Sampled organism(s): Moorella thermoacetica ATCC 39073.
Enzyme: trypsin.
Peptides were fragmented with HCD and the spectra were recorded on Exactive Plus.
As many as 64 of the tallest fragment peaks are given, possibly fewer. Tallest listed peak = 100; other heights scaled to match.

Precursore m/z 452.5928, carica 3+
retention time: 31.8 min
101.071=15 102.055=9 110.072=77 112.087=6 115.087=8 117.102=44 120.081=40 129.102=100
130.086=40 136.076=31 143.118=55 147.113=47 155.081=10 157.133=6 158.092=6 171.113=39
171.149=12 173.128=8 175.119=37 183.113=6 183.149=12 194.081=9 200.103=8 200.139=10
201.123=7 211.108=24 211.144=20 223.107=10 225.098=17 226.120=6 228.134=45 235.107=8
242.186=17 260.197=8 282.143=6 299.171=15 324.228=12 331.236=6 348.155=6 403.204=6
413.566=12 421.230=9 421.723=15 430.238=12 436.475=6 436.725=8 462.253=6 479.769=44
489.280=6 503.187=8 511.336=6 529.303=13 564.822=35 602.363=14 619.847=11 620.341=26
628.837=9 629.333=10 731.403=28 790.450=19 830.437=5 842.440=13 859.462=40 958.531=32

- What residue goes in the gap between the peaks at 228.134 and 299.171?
  The two peaks differ by 71.037; this matches alanine (A), residue mass 71.037.

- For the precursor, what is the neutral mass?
  Subtract 1.00728 from the m/z and multiply the result by 3: 1354.757 Da.

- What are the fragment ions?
  147.113 is y1 +K, 489.280 is y4 +RGE, 602.363 is y5 +L, 731.403 is y6 +E, 859.462 is y7 +Q, 430.238 is y7²⁺, 958.531 is y8 +V, 479.769 is y8²⁺, 529.303 is y9²⁺ +V, 564.822 is y10²⁺ +A, 228.134 is b2 +VQ, 299.171 is b3 +A, 129.102 is y1-H2O, 130.086 is y1-NH3, 842.440 is y7-NH3, 421.230 is y7-H2O²⁺, 421.723 is y7-NH3²⁺, 619.847 is y11-H2O²⁺, 620.341 is y11-NH3²⁺, 211.108 is b2-NH3, 282.143 is b3-NH3, 200.139 is a2, 101.071 is imm. Q, 102.055 is imm. E, 112.087 is imm. R-NH3

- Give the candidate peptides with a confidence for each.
  VQAVVQELRGEK
Confidence: firm, 99%
Also possible: n/a

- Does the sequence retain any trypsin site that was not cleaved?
  1 missed: after R9.